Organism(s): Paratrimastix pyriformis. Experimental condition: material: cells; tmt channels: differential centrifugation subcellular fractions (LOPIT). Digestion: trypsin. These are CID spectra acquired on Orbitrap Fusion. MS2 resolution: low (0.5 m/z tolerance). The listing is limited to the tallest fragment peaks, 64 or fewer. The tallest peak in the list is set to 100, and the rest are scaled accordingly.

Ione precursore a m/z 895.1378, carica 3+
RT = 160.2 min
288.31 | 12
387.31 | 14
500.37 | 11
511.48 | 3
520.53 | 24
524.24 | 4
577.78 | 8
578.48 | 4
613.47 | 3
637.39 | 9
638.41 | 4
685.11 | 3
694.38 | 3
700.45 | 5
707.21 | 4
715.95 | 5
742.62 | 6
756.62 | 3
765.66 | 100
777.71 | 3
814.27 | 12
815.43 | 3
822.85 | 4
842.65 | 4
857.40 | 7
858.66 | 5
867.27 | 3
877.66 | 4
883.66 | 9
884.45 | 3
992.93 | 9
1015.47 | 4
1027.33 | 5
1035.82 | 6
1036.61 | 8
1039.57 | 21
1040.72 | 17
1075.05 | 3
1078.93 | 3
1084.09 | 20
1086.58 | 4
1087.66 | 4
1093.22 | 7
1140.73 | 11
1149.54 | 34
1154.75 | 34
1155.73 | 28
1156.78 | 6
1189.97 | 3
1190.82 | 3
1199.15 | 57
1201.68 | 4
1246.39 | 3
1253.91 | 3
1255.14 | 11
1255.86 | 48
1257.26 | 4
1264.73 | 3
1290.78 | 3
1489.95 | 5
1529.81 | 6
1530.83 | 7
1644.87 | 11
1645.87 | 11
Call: (tmt)-FFLGYGTADDNVDPQNSLLVIR
ID confidence: secure
Elemental formula: C119[13C]4H188N29[15N]O37; Precursor error: +2.2 ppm; Matched intensity: 62%; Cleavages seen: 16 of 21; Observed mass: 2682.392 Da; Specificity: one end was not made by the enzyme; Stretches of unproven order: F1-F2, G6-T7, D10-N11, P14-N16
Annotation: 765.66 b12++ | 1149.54 b19++ | 1154.75 y10 | 1155.73 y10 iso1 | 520.53 y9++ | 1039.57 y9 | 1040.72 y9 iso1 | 387.31 y3 | 814.27 b13-H2O++ or y7 | 288.31 y2 | 500.37 y4 | 1644.87 b13 | 1255.14 b21++ | 1645.87 b13 iso1 | 637.39 b3 | 992.93 b16++ | 577.78 y10++ | 857.40 b5 | 1529.81 b12 | 715.95 b11++ | 700.45 y6 | 1201.68 b9 | 1086.58 b8 | 638.41 b3 iso1 | 1015.47 b7 | 822.85 b13++ | 524.24 b2 | 1246.39 b21-H2O++ | 694.38 b4 | 756.62 b12-H2O++ | 613.47 y5 | 1253.91 y11